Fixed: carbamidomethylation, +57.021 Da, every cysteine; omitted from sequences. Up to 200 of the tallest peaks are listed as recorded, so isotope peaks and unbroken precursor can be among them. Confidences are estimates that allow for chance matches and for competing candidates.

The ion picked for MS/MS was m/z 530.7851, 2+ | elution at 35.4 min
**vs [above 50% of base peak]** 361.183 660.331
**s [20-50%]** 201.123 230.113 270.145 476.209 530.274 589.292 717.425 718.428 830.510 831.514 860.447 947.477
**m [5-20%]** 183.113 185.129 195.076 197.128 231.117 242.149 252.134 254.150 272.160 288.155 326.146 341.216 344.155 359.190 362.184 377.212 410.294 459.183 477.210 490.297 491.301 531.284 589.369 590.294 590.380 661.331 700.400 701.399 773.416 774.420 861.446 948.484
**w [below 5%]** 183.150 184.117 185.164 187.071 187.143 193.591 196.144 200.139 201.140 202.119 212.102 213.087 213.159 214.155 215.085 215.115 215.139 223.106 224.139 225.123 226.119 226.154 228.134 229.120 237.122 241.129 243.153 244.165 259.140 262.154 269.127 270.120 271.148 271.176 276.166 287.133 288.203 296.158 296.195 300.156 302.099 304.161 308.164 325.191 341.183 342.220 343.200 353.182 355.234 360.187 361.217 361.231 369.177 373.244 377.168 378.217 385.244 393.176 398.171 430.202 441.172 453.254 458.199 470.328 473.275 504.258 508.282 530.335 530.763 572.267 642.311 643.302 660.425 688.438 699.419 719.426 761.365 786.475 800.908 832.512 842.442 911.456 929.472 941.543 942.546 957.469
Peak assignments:
- y2, 304.161
- y3, 361.183
- y4, 476.209
- y5, 589.292
- y6, 660.331
- y7, 773.416
- y8, 860.447
- y9, 947.477
- b2, 201.123
- b3, 288.155
- y2-NH3, 287.133
- y3-NH3, 344.155
- y4-H2O, 458.199
- y4-NH3, 459.183
- y5-NH3, 572.267
- y6-NH3, 643.302
- y8-H2O, 842.442
- y9-H2O, 929.472
- b2-H2O, 183.113
- b3-H2O, 270.145
- internal LA, 185.129
- internal GE, 187.071
- internal LN(+0.98), 229.120
- internal SLA-H2O, 254.150
- internal SLA, 272.160
- internal ALN(+0.98), 300.156
- internal N(+0.98)GE, 302.099
- internal SSLA, 359.190
- internal SLAL, 385.244
- b2-H2O iso1, 184.117
- b3-H2O iso1, 271.148
- y3 iso1, 362.184
- y4 iso1, 477.210
- y5 iso1, 590.294
- y6 iso1, 661.331
- y7 iso1, 774.420
- y8 iso1, 861.446
- y9 iso1, 948.484
Top candidate: LSSLALN(+0.98)GER, near certain
Molecular formula: C44H77N13O17
Monoisotopic mass: 1059.5560 Da
Mass error: -0.4 ppm
Bonds covered: 8 of 9
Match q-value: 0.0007
Source protein: Paraflagellar rod component (LMXM_09_1320, E9AMY4)
Residues: 50-59
Organism: Leishmania mexicana
Order taken from the database: E9-R10

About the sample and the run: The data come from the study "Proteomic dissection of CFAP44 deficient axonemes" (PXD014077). The sample derives from Leishmania mexicana MHOM/GT/2001/U1103. Recorded for this sample: strain: MHOM/GT/2001/U1103 Cas9 T7; material: flagellar skeletons (axonemes) of promastigotes; genotype: parental (Cas9 T7); extract: detergent- and salt-insoluble flagellar skeleton fraction. Enzymatic digestion was performed using trypsin. Instrument used: Q Exactive. Fragmentation used: HCD.